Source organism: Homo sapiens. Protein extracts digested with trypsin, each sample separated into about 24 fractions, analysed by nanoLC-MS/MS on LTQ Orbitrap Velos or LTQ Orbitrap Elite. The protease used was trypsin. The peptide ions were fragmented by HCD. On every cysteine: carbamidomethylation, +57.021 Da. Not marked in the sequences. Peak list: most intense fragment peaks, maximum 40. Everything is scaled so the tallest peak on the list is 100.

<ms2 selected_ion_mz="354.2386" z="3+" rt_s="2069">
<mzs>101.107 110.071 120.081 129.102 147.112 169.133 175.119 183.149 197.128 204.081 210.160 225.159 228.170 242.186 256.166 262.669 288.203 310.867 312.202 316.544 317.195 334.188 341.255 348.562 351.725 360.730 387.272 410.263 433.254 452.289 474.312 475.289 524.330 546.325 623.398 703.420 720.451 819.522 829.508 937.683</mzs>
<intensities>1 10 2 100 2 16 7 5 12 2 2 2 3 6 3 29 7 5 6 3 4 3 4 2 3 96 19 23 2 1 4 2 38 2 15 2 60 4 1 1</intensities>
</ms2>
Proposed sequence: LKVPVHVIR
Posterior probability: 99%
Mods: none | Mass error: +2.2 ppm | Matched intensity: 73% | Backbone bonds with an ion: 8 of 8 | Protein match: Polypeptide N-acetylgalactosaminyltransferase 1 (GALNT1, Q10472) | Residues: 174-182 | Species: Homo sapiens
Labelled peaks:
175.119 y1
288.203 y2
387.272 y3
524.330 y4
262.669 y4(2+)
623.398 y5
312.202 y5(2+)
720.451 y6
360.730 y6(2+)
819.522 y7
410.263 y7(2+)
474.312 y8(2+)
316.544 y8(3+)
242.186 b2
341.255 b3
703.420 y6-NH3
225.159 b2-NH3
348.562 parent-NH3(3+)
169.133 internal-VP-CO
197.128 internal-VP
228.170 internal-KV
334.188 internal-PVH
433.254 internal-VPVH
101.107 imm(K)
110.071 imm(H)